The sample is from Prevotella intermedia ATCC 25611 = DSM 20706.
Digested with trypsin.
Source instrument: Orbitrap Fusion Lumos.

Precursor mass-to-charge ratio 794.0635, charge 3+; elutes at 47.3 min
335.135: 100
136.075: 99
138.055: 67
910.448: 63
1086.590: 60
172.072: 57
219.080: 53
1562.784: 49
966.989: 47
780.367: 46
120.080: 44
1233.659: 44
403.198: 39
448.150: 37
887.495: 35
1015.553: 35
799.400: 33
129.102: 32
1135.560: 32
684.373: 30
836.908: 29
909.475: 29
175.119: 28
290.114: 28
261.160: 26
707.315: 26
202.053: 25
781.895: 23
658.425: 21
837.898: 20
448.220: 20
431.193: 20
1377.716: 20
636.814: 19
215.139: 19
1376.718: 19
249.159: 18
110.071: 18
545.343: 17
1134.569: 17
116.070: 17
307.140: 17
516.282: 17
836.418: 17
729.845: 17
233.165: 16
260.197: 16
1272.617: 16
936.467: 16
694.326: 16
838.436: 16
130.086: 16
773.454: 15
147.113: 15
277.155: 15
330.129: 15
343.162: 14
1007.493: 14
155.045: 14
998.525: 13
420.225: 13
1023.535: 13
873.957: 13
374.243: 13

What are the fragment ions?
y1 (147.113); y2 (260.197); y4^2+ (261.160); y5 (684.373); y6 (799.400); y7 (936.467); y8 (1007.493); y10 (1135.560); y11 (1272.617); y11^2+ (636.814); y12^2+ (694.326); y13^2+ (729.845); y14^2+ (780.367); y15^2+ (836.908); y16^2+ (910.448); y17^2+ (966.989); y18^2+ (1023.535); b2 (172.072); b3 (335.135); b4 (448.220); y1-18 (129.102); y1-17 (130.086); b2-17 (155.045); b4-17 (431.193); a3 (307.140); a4 (420.225); int(LT) (215.139); int(YL-28) (249.159); int(YL) (277.155); int(LLF) (374.243); H immonium (110.071); F immonium (120.080); Y immonium (136.075)

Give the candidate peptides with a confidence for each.
GNYLLFLTADHGAAHN[+0.9840]YNFLK
Estimated probability: 0.95
Alternative assignments: n/a

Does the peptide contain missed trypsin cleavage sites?
No.